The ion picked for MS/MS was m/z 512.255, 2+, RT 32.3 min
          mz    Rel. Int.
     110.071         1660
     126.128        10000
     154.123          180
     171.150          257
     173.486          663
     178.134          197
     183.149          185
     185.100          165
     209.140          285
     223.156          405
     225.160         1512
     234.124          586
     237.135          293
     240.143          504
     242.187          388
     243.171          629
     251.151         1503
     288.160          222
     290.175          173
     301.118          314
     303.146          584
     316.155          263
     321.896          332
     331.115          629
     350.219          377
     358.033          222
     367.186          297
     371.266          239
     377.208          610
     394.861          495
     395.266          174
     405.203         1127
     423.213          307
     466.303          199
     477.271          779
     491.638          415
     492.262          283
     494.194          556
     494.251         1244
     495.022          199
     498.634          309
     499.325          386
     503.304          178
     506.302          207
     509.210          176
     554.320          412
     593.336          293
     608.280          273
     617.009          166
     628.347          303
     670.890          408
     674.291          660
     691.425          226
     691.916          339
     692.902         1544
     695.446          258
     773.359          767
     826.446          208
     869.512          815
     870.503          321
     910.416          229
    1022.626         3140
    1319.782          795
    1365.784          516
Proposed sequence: LHVAQGDHF
Estimated probability: 90%
Modified residues: none | Formula: C46H66N14O13 | Monoisotopic mass: 1022.4934 Da | Intensity explained: 15% | Cleavages seen: 4 of 8 | Source protein: Thioredoxin domain-containing protein 5 (TXNDC5, Q8NBS9) | Protein's organism: Homo sapiens | Neutral mass: 1022.495 Da
Explained peaks:
  303.146 y2
  674.291 y6
  773.359 y7
  910.416 y8
  251.151 b2
  350.219 b3
  223.156 a2
  110.071 imm H

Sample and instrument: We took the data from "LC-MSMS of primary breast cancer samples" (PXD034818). Source species: Homo sapiens. The study characterized the MHC class I immunopeptidome of primary breast tumours from two subtypes, hormone-receptor positive and triple negative, to find tumour-specific and tumour-associated antigens for immunotherapy. Peptide identifications were made against personalized proteogenomic databases built from each tumour's RNA-Seq data. This deposit holds a subset of the tumours, several injected twice. The sample: material: primary breast tumour tissue; clinical group: breast cancer; treatment: none (no chemotherapy before resection); extract: MHC class I-associated peptides. Enzyme field: none; sample not digested. Spectrometer: Orbitrap Fusion.